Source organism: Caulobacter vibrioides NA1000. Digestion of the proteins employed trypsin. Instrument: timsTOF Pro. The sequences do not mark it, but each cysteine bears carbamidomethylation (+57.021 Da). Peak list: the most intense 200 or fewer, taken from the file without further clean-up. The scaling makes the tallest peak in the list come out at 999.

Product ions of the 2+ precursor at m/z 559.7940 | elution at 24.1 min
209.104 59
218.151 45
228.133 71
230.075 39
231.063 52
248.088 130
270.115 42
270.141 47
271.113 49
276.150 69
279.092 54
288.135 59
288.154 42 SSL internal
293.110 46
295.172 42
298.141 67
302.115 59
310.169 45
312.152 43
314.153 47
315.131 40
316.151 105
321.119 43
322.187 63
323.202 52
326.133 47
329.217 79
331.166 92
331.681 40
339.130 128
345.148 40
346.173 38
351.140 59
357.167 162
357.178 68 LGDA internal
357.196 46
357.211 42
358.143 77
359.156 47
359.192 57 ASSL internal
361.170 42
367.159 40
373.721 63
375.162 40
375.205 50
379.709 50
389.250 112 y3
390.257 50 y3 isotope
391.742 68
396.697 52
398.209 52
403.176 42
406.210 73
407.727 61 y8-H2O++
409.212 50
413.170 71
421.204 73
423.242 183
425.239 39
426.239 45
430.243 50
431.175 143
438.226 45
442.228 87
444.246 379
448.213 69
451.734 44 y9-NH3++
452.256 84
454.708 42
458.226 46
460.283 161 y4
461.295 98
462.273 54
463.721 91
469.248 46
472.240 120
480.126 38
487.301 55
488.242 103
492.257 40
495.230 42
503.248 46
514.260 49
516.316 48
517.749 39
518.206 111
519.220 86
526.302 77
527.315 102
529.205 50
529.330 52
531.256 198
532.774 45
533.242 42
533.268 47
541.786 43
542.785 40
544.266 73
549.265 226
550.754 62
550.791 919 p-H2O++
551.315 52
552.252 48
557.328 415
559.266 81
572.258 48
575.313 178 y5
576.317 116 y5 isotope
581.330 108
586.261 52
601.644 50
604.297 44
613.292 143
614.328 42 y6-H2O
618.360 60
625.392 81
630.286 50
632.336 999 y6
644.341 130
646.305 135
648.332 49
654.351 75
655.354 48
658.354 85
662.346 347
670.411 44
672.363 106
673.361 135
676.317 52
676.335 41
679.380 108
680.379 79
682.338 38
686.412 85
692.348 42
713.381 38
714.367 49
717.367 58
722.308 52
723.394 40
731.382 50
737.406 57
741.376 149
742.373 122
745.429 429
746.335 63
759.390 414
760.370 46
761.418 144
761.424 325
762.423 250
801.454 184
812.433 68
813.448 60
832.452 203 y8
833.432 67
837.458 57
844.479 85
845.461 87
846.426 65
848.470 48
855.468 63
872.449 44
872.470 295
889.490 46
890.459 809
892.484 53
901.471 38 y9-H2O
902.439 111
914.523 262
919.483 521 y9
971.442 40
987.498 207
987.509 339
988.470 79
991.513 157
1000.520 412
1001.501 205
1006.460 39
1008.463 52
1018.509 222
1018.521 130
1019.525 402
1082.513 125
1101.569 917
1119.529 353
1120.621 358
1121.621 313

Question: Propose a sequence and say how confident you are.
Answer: QASSLGDAITR [firm]

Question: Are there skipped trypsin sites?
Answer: Zero missed sites.

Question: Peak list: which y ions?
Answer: y3, y4, y5, y6, y8 and y9.

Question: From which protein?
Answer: histidine kinase (CCNA_03436, A0A0H3CBK8), residues 403 to 413.